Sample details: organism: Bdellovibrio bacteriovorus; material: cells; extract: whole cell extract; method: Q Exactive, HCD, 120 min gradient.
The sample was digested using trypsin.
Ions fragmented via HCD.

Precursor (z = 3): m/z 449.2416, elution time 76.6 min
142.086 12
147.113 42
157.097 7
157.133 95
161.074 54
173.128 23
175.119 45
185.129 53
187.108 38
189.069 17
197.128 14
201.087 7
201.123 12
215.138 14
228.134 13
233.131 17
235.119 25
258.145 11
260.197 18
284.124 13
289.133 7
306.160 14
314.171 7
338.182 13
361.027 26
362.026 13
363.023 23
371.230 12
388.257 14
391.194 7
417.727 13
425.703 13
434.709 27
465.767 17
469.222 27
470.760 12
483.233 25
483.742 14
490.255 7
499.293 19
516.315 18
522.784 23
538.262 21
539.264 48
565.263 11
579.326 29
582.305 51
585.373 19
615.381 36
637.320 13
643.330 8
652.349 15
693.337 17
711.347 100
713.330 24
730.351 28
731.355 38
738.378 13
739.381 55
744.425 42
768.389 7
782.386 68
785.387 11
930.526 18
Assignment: GMLNK(cm)EVQQLK
Match confidence: favoured, 75%
Annotation:
142.086 12 n/a
147.113 42 y1+
157.097 7 n/a
157.133 95 n/a
161.074 54 a2+
173.128 23 n/a
175.119 45 n/a
185.129 53 n/a
187.108 38 n/a
189.069 17 b2+
197.128 14 n/a
201.087 7 n/a
201.123 12 n/a
215.138 14 n/a
228.134 13 n/a
233.131 17 n/a
235.119 25 n/a
258.145 11 n/a
260.197 18 y2+
284.124 13 n/a
289.133 7 n/a
306.160 14 n/a
314.171 7 n/a
338.182 13 n/a
361.027 26 n/a
362.026 13 n/a
363.023 23 n/a
371.230 12 y3-NH3+
388.257 14 y3+
391.194 7 n/a
417.727 13 n/a
425.703 13 n/a
434.709 27 n/a
465.767 17 y7++
469.222 27 n/a
470.760 12 n/a
483.233 25 n/a
483.742 14 n/a
490.255 7 n/a
499.293 19 y4-NH3+
516.315 18 y4+
522.784 23 y8++
538.262 21 n/a
539.264 48 n/a
565.263 11 n/a
579.326 29 y9++
582.305 51 n/a
585.373 19 n/a
615.381 36 y5+
637.320 13 n/a
643.330 8 n/a
652.349 15 n/a
693.337 17 n/a
711.347 100 n/a
713.330 24 b6-H2O+
730.351 28 n/a
731.355 38 n/a
738.378 13 n/a
739.381 55 n/a
744.425 42 y6+
768.389 7 n/a
782.386 68 n/a
785.387 11 n/a
930.526 18 y7+